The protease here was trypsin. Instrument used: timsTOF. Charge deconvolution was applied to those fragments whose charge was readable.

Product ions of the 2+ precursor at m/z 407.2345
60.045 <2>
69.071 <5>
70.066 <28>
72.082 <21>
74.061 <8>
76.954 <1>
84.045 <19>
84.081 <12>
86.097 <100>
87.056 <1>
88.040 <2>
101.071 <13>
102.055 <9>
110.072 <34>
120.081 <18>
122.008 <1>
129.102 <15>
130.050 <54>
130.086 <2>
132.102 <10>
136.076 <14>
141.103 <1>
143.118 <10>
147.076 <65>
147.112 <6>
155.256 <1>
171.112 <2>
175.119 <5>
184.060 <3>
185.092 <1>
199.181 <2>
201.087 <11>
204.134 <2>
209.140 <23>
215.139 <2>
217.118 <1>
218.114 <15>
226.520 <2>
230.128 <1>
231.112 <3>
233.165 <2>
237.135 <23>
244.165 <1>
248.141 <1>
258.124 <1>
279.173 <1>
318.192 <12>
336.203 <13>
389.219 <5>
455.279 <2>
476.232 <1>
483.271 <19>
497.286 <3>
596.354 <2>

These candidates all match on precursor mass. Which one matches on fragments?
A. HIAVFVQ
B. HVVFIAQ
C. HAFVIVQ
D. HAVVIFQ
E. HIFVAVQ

B

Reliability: strong
Annotated peaks: y1 at 147.076, y2 at 218.114, b2 at 237.135, b3 at 336.203, b4 at 483.271, b5 at 596.354, y1-NH3 at 130.050, y2-NH3 at 201.087, b3-H2O at 318.192, a2 at 209.140, a4 at 455.279, immonium V at 72.082, immonium Q-NH3 at 84.045, immonium L/I at 86.097, immonium Q at 101.071, immonium H at 110.072, immonium F at 120.081